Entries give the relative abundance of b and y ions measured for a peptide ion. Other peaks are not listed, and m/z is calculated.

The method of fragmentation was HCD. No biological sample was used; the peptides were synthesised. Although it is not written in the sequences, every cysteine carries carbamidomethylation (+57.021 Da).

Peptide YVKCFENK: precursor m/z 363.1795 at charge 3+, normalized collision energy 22
{147.113, 52} y1
{261.156, 137} y2
{263.139, 67} b2
{269.137, 9} y4++
{276.136, 19} b4++
{349.152, 18} y5++
{390.198, 64} y3
{391.234, 18} b3
{413.200, 919} y6++
{414.191, 96} b6++
{462.734, 999} y7++
{537.267, 92} y4
{551.265, 24} b4
{697.297, 323} y5
{825.392, 27} y6
{827.376, 9} b6

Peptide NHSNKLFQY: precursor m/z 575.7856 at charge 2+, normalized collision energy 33
{182.081, 183} y1
{252.109, 999} b2
{310.140, 171} y2
{339.141, 113} b3
{347.685, 23} b6++
{421.219, 87} b7++
{453.184, 190} b4
{457.208, 51} y3
{485.249, 35} b8++
{518.764, 160} y8++
{570.292, 17} y4
{581.279, 170} b5
{694.363, 151} b6
{698.387, 45} y5
{812.430, 62} y6
{841.432, 155} b7
{899.462, 190} y7
{969.490, 22} b8

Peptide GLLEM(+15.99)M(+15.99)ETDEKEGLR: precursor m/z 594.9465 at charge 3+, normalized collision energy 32
{171.113, 670} b2
{175.119, 388} y1
{284.197, 179} b3
{288.203, 94} y2
{301.685, 68} y5++
{345.224, 381} y3
{366.206, 263} y6++
{474.267, 441} y4
{538.765, 143} y9++
{602.362, 186} y5
{612.282, 464} y10++
{685.800, 999} y11++
{731.405, 290} y6
{750.321, 779} y12++
{806.863, 729} y13++
{846.432, 262} y7
{947.479, 405} y8
{1076.522, 307} y9
{1223.557, 120} y10

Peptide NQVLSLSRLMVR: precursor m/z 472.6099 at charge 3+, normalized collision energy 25
{175.119, 28} y1
{243.109, 184} b2
{342.177, 70} b3
{381.226, 35} y6++
{405.228, 7} y3
{437.768, 53} y7++
{455.261, 30} b4
{481.284, 259} y8++
{537.826, 763} y9++
{587.360, 999} y10++
{651.390, 60} y11++